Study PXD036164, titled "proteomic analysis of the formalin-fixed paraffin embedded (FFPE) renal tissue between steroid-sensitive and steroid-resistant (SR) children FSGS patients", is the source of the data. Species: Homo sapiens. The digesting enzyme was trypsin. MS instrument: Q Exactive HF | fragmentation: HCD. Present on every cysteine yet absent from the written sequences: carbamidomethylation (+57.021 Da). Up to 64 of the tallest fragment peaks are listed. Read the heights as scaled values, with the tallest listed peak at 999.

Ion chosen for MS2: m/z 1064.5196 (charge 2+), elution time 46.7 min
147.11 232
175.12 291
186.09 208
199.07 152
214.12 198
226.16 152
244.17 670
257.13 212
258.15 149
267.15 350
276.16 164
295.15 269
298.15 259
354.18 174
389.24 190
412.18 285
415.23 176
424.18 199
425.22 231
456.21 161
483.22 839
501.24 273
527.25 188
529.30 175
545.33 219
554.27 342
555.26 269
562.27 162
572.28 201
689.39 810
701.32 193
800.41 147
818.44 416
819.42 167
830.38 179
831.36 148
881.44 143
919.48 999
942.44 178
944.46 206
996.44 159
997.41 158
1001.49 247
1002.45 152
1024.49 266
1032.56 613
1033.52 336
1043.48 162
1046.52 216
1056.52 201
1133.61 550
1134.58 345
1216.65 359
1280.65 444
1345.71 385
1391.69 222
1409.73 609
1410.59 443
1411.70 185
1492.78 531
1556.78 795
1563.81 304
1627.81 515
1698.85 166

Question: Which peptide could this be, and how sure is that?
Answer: ESVNAAFEM(ox)TLTEGSK(fo)LEK
Probability correct: 0.90

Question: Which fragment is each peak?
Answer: 147.11 is y1 | 276.16 is y2 | 389.24 is y3 | 545.33 is y4 | 689.39 is y6 | 818.44 is y7 | 919.48 is y8 | 1032.56 is y9 | 1133.61 is y10 | 1280.65 is y11 | 1556.78 is y13 | 1627.81 is y14 | 1698.85 is y15 | 501.24 is b5 | 572.28 is b6 | 258.15 is y2-H2O | 800.41 is y7-H2O | 1216.65 is y11-CH4SO | 1345.71 is y12-CH4SO | 1391.69 is y12-H2O | 1563.81 is y14-CH4SO | 199.07 is b2-H2O | 298.15 is b3-H2O | 412.18 is b4-H2O | 483.22 is b5-H2O | 554.27 is b6-H2O | 701.32 is b7-H2O | 830.38 is b8-H2O | 831.36 is b8-NH3 | 186.09 is int. NA | 214.12 is int. VN | 257.13 is int. NAA

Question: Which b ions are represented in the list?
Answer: b5 and b6.

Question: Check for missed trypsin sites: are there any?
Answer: Missed cleavages: none.